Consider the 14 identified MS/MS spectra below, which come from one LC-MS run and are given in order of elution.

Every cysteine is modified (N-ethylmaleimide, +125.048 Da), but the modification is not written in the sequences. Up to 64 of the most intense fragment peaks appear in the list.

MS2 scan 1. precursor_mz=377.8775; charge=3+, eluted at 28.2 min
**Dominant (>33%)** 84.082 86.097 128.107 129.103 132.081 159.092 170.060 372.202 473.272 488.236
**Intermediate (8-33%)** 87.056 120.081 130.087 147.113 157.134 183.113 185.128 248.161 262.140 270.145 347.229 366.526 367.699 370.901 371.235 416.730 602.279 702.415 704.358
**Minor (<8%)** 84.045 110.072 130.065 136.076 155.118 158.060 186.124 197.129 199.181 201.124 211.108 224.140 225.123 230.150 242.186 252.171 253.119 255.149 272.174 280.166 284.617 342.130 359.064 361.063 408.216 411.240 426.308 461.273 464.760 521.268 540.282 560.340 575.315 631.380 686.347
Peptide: WLKENNVTK - 99%
Mods: none | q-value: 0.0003
Peaks accounted for:
84.05,imm. E-H2O
84.08,imm. K-NH3
86.10,imm. L/I
87.06,imm. N
129.10,y1-H2O
130.09,y1-NH3
147.11,y1
159.09,imm. W
230.15,y2-H2O
248.16,y2
272.17,a2
347.23,y3
372.20,precursor-NH3³⁺
408.22,y7-NH3²⁺
411.24,b3-NH3
416.73,y7²⁺
461.27,y4
464.76,y8-NH3²⁺
473.27,y8²⁺
540.28,b4-NH3
575.32,y5
686.35,y6-H2O
704.36,y6

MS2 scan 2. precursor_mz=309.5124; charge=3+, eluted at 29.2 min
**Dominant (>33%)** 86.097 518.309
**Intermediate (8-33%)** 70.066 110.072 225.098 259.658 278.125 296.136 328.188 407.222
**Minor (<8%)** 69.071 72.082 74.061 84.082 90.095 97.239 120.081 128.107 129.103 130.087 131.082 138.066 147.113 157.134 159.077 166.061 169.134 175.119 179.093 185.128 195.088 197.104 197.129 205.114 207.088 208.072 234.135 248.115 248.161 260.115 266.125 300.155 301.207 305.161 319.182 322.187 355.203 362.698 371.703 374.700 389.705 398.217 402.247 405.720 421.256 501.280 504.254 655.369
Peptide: LASHPVFR - 99%
Mods: none | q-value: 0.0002
Peaks accounted for:
70.07,imm. P
72.08,imm. V
86.10,imm. L/I
110.07,imm. H
120.08,imm. F
131.08,int(AS-CO)
157.13,a2
159.08,int(AS)
169.13,int(PV-CO)
175.12,y1
185.13,b2
197.10,int(SH-CO)
197.13,int(PV)
205.11,b4²⁺
207.09,int(SH-H2O)
225.10,int(SH)
259.66,y4²⁺
278.13,int(ASH-H2O)
296.14,int(ASH)
305.16,y2-NH3
322.19,y2
328.19,y5²⁺
362.70,y6-H2O²⁺
371.70,y6²⁺
398.22,y7-H2O²⁺
407.22,y7²⁺
421.26,y3
501.28,y4-NH3
518.31,y4
655.37,y5

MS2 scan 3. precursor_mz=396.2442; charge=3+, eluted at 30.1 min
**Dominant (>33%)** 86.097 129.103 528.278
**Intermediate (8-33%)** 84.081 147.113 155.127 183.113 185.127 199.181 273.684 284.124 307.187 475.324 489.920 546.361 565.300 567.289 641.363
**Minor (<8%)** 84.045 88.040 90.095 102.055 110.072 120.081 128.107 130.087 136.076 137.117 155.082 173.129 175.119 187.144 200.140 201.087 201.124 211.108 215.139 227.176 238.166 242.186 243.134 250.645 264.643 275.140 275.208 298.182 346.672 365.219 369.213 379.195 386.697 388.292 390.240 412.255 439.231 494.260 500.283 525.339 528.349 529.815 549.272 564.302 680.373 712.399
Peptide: IREEIASLKK - 99%
Mods: none | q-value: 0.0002
Peaks accounted for:
84.05,imm. E-H2O
84.08,imm. K-NH3
86.10,imm. L/I
102.06,imm. E
129.10,y1-H2O
130.09,y1-NH3
147.11,y1
173.13,int(SL-CO)
183.11,int(SL-H2O)
185.13,int(IA)
201.12,int(SL)
215.14,int(EI-CO)
238.17,y4²⁺
242.19,int(LK)
243.13,int(EI)
264.64,b4²⁺
273.68,y5²⁺
275.21,y2
388.29,y3
390.24,precursor-H2O³⁺
475.32,y4
500.28,a4
528.28,b4
528.35,y5-H2O
546.36,y5
641.36,b5
712.40,b6

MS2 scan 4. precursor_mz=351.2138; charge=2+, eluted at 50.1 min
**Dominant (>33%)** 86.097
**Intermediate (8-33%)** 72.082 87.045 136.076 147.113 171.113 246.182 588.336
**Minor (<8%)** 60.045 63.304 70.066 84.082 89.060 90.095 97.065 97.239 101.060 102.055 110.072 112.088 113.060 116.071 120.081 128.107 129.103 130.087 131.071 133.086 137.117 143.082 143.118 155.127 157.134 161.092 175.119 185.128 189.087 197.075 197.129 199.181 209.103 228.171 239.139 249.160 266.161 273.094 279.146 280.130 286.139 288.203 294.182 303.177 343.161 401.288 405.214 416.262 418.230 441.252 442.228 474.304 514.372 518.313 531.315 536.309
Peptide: LGLGDVK - 98%
Mods: none | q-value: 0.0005
Peaks accounted for:
72.08,imm. V
84.08,imm. K-NH3
86.10,imm. L/I
129.10,y1-H2O
130.09,y1-NH3
143.12,a2
147.11,y1
171.11,b2
228.17,y2-H2O
246.18,y2
266.16,y5²⁺
286.14,int(LGD)
343.16,int(GLGD)
418.23,y4
531.32,y5
588.34,y6

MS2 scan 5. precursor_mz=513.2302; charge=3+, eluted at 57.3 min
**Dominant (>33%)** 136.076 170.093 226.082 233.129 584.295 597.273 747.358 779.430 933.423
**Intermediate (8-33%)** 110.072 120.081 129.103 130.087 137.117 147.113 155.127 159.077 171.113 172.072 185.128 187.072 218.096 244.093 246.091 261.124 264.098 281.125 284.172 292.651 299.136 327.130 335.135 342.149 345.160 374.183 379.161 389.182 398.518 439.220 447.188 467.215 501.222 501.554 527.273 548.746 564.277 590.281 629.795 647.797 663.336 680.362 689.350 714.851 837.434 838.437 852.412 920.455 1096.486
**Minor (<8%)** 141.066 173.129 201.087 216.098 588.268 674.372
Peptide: ENTPYGEYGGWHK - 99%
Mods: none | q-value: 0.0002
Peaks accounted for:
110.07,imm. H
129.10,y1-H2O
130.09,y1-NH3
136.08,imm. Y
147.11,y1
159.08,int(GE-CO)
187.07,int(GE)
216.10,a2
226.08,b2-H2O
233.13,int(PY-CO)
244.09,b2
261.12,int(PY)
284.17,y2
292.65,y5²⁺
327.13,b3-H2O
374.18,y6²⁺
398.52,y10³⁺
447.19,int(PYGE)
467.22,y8²⁺
527.27,y4
548.75,y9²⁺
584.30,y5
588.27,y10-H2O²⁺
597.27,y10²⁺
647.80,y11²⁺
747.36,y6
933.42,y8
1096.49,y9
Likely interfering peptide: NMVQLYEK (2+), giving b2 246.09, b3 345.16, y3 439.22, y5 680.36, y6 779.43

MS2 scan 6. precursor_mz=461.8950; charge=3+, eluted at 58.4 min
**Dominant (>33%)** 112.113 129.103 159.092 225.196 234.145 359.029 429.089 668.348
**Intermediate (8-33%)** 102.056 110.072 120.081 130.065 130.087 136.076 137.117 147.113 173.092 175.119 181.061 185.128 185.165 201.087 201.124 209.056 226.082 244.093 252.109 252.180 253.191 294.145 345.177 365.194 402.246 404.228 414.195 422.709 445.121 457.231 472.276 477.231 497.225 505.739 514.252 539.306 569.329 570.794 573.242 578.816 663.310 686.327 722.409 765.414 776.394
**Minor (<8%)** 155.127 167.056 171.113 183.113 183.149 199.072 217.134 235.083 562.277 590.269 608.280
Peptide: ENLNHLWNESK - 99%
Mods: none | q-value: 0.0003
Peaks accounted for:
102.06,a1
110.07,imm. H
129.10,y1-H2O
130.09,y1-NH3
147.11,y1
159.09,imm. W
173.09,y3-H2O²⁺
226.08,b2-H2O
234.15,y2
244.09,b2
345.18,y3-H2O
365.19,int(LNH)
457.23,y7²⁺
477.23,y4
505.74,y8-NH3²⁺
514.25,y8²⁺
562.28,y9-NH3²⁺
570.79,y9²⁺
590.27,b5-H2O
608.28,b5
663.31,y5
776.39,y6

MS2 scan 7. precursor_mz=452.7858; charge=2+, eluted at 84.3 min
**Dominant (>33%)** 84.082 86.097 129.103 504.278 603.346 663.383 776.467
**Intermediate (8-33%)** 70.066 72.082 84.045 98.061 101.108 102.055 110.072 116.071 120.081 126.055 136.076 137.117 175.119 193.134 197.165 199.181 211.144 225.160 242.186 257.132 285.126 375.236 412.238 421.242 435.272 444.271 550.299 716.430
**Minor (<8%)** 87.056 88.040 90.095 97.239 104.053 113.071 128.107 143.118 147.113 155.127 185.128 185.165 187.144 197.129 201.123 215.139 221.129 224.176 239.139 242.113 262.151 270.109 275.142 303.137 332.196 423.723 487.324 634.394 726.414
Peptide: KLIDFLR - 99%
Mods: none | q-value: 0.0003
Peaks accounted for:
84.08,imm. K-NH3
86.10,imm. L/I
88.04,imm. D
101.11,a1
120.08,imm. F
175.12,y1
224.18,b2-H2O
225.16,b2-NH3
242.19,b2
332.20,y5²⁺
435.27,y3
444.27,precursor-NH3²⁺
550.30,y4
663.38,y5
776.47,y6

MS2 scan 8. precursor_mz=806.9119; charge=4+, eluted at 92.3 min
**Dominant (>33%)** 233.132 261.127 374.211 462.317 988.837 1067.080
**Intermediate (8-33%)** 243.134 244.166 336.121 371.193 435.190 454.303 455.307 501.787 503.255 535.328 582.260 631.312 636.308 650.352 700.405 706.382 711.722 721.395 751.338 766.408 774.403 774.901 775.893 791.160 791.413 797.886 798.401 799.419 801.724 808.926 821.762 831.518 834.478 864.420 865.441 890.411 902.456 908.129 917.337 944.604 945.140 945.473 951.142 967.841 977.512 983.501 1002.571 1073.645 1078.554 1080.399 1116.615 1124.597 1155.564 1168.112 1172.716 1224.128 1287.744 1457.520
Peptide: M[+15.9949]ILEQMQSDPNAVKEHLQNPAIADKIM[+15.9949]K - 99%
Mods: oxidation on M1 and oxidation on M27 | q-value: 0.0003
Peaks accounted for:
233.13,a2
243.13,int(LE)
261.13,b2
371.19,int(LEQ)
374.21,b3
501.79,y9²⁺
503.26,b4
535.33,y4
631.31,b5
650.35,y5
711.72,y19³⁺
721.40,y6
821.76,y22³⁺
834.48,y7
865.44,y23³⁺
890.41,b7
908.13,y24³⁺
951.14,y25³⁺
988.84,y26³⁺
1002.57,y9
1067.08,y19²⁺
1116.62,y10
1124.60,y20²⁺
1168.11,y21²⁺

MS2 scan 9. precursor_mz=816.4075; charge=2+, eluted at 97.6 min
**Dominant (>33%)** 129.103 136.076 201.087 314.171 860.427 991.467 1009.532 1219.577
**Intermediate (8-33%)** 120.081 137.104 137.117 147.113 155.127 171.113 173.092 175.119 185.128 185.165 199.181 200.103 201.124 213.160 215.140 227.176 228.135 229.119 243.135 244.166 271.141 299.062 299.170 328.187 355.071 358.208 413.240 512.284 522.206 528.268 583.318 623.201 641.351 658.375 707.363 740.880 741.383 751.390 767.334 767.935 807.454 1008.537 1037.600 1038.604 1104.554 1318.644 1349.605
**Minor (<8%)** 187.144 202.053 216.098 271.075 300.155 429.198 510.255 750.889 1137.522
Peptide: AEIVDIMPNQYNPK - 99%
Mods: none | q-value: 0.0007
Peaks accounted for:
129.10,y1-H2O
136.08,imm. Y
147.11,y1
173.09,a2
185.17,int(IV-CO)
201.09,b2
201.12,int(DI-CO)
213.16,int(IV)
215.14,int(EI-CO)
229.12,int(DI)
243.14,int(EI)
244.17,y2
314.17,b3
328.19,int(IVD)
358.21,y3
413.24,b4
510.26,b5-H2O
528.27,b5
641.35,b6
707.36,y12-H2O²⁺
860.43,y7
991.47,y8
1104.55,y9
1219.58,y10
1318.64,y11

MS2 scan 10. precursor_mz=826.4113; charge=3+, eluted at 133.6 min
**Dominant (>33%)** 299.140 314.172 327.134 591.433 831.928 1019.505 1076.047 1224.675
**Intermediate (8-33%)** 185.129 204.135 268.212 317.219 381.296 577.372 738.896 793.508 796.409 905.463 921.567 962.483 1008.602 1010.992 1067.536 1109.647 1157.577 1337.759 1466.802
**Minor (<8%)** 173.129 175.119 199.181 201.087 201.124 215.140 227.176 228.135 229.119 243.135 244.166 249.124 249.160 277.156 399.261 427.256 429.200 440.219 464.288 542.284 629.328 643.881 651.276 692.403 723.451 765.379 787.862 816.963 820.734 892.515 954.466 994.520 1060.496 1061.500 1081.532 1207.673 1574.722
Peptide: YYLNNFADGQRQDSIDLFLGK - 99%
Mods: none | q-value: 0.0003
Peaks accounted for:
173.13,int(SI-CO)
201.12,int(SI)
204.14,y2
228.14,int(LN)
229.12,int(ID)
249.16,int(YL-CO)
277.16,int(YL)
299.14,a2
317.22,y3
327.13,b2
440.22,b3
464.29,y4
577.37,y5
651.28,b5-NH3
692.40,y6
738.90,y13²⁺
796.41,y14²⁺
820.73,precursor-NH3³⁺
831.93,y15²⁺
892.52,y8
905.46,y16²⁺
962.48,y17²⁺
1010.99,y18-NH3²⁺
1019.51,y18²⁺
1067.54,y19-NH3²⁺
1076.05,y19²⁺
1157.58,y20²⁺

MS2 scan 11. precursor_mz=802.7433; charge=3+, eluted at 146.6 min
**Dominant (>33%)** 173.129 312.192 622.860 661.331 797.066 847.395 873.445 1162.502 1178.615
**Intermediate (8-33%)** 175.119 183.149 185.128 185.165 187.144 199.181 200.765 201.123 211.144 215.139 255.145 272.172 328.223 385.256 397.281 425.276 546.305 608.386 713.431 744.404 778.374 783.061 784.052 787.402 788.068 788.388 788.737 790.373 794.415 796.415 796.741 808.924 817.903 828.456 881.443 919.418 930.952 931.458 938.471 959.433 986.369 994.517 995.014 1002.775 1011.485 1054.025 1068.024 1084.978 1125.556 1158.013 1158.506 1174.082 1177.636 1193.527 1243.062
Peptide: RLFEDEEQDLFRDLQSLPR - 99%
Mods: none | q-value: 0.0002
Peaks accounted for:
173.13,int(SL-CO)
175.12,y1
183.15,int(LP-CO)
201.12,int(SL)
211.14,int(LP)
255.15,y2-NH3
272.17,y2
385.26,y3
546.31,b4
622.86,y10²⁺
661.33,b5
713.43,y6
744.40,y12²⁺
790.37,b6
796.74,precursor-H2O³⁺
797.07,precursor-NH3³⁺
808.92,y13²⁺
828.46,y7
847.40,b13²⁺
873.45,y14²⁺
919.42,b7
930.95,y15²⁺
931.46,y15²⁺ M+1
1011.49,b16²⁺
1068.02,b17²⁺
1125.56,y18²⁺
1162.50,b9

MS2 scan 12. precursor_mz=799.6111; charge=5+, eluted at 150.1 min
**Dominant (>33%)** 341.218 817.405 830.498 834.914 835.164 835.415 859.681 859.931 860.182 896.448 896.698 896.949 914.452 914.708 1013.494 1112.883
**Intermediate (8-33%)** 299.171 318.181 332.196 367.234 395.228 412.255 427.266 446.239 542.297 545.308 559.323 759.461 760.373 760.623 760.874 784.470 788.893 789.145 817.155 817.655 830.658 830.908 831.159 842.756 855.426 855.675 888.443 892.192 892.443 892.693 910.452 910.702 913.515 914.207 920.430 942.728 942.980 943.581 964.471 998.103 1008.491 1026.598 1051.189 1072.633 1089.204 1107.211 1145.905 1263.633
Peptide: LNLAFVANLFNNHPGLDKPEQIEGLESIEETREEK - 90%
Mods: none | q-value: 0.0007
Peaks accounted for:
299.17,int(NLA)
318.18,int(AFV)
332.20,int(LAF)
341.22,b3
395.23,b4-NH3
412.26,b4
446.24,int(NLAF)
542.30,b5-NH3
559.32,b5
842.76,y22³⁺
888.44,y23³⁺
920.43,y7
964.47,y25³⁺
1008.49,y17²⁺
1013.49,y26³⁺
1051.19,y27³⁺
1089.20,y28³⁺
1112.88,y29³⁺
1145.91,y30³⁺
1263.63,y22²⁺
Likely interfering peptide: KGQLPFIELNGEEIADSAIIIK (3+), giving b4 427.27, y7 759.46, b7 784.47, y8 830.50, b8 913.52, y9 943.58, b9 1026.60

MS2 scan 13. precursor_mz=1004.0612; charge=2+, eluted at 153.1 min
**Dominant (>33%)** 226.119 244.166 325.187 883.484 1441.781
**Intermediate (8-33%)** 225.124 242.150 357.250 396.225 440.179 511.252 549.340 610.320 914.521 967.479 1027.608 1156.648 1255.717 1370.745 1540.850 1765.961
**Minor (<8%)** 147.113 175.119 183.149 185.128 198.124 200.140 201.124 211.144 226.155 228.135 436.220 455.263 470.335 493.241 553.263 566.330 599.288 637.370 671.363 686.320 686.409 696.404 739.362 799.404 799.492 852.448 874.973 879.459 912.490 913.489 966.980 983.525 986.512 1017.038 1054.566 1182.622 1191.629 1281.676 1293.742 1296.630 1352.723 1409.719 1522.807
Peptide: LQPQVADVEIDLTDLLPK - 99%
Mods: none | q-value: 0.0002
Peaks accounted for:
147.11,y1
183.15,int(LP-CO)
198.12,int(QP-CO)
200.14,int(QV-CO)
211.14,int(LP)
225.12,b2-NH3
226.12,int(QP)
226.16,y2-H2O
228.14,int(QV)
242.15,b2
244.17,y2
325.19,int(PQV)
357.25,y3
396.23,int(PQVA)
470.34,y4
511.25,int(PQVAD)
566.33,b5
610.32,int(PQVADV)
637.37,b6
686.41,y6
799.49,y7
874.97,y16-NH3²⁺
883.48,y16²⁺
914.52,y8
1027.61,y9
1156.65,y10
1255.72,y11
1352.72,y12-H2O
1370.75,y12
1441.78,y13
1540.85,y14
1765.96,y16

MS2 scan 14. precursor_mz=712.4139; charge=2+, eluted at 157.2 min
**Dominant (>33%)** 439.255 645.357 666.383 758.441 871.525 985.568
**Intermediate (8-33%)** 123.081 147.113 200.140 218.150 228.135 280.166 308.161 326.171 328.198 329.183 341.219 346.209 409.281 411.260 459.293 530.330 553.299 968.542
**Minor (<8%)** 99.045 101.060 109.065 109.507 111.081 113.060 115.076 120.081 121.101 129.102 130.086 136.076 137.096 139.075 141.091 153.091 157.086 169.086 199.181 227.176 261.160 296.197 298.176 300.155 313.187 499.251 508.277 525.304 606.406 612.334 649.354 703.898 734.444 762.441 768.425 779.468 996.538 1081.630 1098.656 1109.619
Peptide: [-17.0265]-QTLLNLLDALQAK - 99%
Mods: cyclisation to pyroglutamate on the N-terminus | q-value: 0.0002
Peaks accounted for:
129.10,y1-H2O
130.09,y1-NH3
147.11,y1
199.18,int(LL-CO)
200.14,y2-H2O
218.15,y2
227.18,int(LL)
228.14,int(LN)
298.18,a3
300.16,int(LDA)
308.16,b3-H2O
313.19,int(ALQ)
326.17,b3
328.20,y3-H2O
329.18,y3-NH3
341.22,int(LLN)
346.21,y3
411.26,a4
439.26,b4
459.29,y4
525.30,a5
530.33,y5
553.30,b5
645.36,y6
649.35,b6-NH3
666.38,b6
703.90,precursor-NH3²⁺
758.44,y7
762.44,b7-NH3
779.47,b7
871.53,y8
968.54,y9-NH3
985.57,y9
1081.63,y10-NH3
1098.66,y10

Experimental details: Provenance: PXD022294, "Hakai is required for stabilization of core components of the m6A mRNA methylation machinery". Organism: Drosophila melanogaster. Sample conditions: strain: S2R+; material: cells; silac mix: Hakai knockdown (heavy) vs lacZ control knockdown (light), forward. Digested with trypsin. Instrument: Q Exactive Plus; fragmentation: HCD.